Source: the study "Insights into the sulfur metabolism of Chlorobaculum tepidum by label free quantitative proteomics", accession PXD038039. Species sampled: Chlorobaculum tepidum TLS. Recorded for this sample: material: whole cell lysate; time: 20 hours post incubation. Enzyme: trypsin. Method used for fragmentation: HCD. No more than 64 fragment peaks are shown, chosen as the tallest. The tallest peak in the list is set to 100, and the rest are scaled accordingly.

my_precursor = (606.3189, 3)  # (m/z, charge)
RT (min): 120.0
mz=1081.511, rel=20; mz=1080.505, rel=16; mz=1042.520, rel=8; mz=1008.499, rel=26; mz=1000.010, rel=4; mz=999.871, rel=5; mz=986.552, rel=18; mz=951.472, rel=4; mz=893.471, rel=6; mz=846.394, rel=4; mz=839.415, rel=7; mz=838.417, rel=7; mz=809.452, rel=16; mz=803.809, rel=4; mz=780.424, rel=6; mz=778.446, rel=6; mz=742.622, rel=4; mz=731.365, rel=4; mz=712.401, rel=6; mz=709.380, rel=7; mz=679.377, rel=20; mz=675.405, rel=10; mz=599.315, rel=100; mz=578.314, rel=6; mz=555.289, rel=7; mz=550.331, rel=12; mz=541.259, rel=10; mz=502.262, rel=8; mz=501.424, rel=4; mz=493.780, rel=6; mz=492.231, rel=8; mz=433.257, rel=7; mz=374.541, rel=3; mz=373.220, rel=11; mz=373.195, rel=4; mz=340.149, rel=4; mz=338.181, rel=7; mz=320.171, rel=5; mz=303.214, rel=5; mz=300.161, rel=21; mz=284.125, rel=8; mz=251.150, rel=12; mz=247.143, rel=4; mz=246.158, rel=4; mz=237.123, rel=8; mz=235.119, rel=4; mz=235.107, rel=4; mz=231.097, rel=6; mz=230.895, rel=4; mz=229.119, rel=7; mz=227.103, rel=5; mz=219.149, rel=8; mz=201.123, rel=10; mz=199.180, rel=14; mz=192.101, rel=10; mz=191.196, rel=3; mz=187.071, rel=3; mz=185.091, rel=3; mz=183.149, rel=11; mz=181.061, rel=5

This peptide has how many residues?
Number of residues: 16.

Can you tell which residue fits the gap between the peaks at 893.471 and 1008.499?
Between the peaks lies a gap of 115.028, matching aspartate (D), for which the residue mass is 115.027.

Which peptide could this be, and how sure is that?
- IHSLVEVDDPLPETPR, almost certain, 99%

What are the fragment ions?
373.220 = y3, 502.262 = y4, 599.315 = y5, 300.161 = y5(2+), 712.401 = y6, 809.452 = y7, 251.150 = b2, 338.181 = b3, 550.331 = b5, 679.377 = b6, 778.446 = b7, 893.471 = b8, 1008.499 = b9, 320.171 = b3-H2O, 433.257 = b4-H2O, 201.123 = internal SL, 227.103 = internal PE, 229.119 = internal VE, 231.097 = internal ET

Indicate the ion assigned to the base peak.
Ion y5 is the peak at m/z 599.315: the last 5 residues (PETPR), charge 1+.

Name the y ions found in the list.
y3, y4, y5, y6 and y7.

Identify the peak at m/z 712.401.
m/z 712.401 is assigned as y6, that is, the last 6 residues (LPETPR), charge 1+.